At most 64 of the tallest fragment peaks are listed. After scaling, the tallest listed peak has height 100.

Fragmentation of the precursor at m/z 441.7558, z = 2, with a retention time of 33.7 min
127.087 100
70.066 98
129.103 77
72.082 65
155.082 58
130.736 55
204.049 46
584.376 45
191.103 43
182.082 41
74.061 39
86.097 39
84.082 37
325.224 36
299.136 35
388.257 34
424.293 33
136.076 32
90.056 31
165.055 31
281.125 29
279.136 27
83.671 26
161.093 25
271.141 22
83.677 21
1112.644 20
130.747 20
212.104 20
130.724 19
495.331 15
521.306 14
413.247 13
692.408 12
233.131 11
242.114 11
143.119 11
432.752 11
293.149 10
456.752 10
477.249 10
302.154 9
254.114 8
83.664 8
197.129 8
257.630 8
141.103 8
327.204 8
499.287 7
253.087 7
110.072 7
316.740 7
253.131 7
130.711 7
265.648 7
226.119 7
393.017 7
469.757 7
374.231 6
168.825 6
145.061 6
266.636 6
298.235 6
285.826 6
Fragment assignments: 90.056 y1 | 161.093 y2 | 388.257 y4 | 584.376 y6 | 413.247 y9 2+ | 155.082 b2 | 212.104 b3 | 299.136 b4 | 327.204 y7-H2O 2+ | 281.125 b4-H2O | 477.249 b6-H2O | 127.087 a2 | 271.141 a4 | 432.752 prec-H2O 2+ | 242.114 int. PGS | 325.224 int. PVK | 424.293 int. PVKV | 495.331 int. PVKVA | 70.066 immonium P | 72.082 immonium V | 84.082 immonium K-NH3
Potential peptides:
1. GPGSPVKVAA: 99%
Mods: none; Elemental formula: C39H67N11O12; Explained intensity: 49%; Cleavages seen: 7 of 9; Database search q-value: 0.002; From protein: Homeobox protein SIX5 (SIX5, Q8N196); Residues: 500-509; Taxon: Homo sapiens; Neutral mass: 881.497 Da; Stretches of unproven order: P5-V6, K7-V8

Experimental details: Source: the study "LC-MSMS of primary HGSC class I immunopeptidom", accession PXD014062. Sample organism: Homo sapiens. Prep note: protease digestion skipped. The instrument used was Q Exactive HF.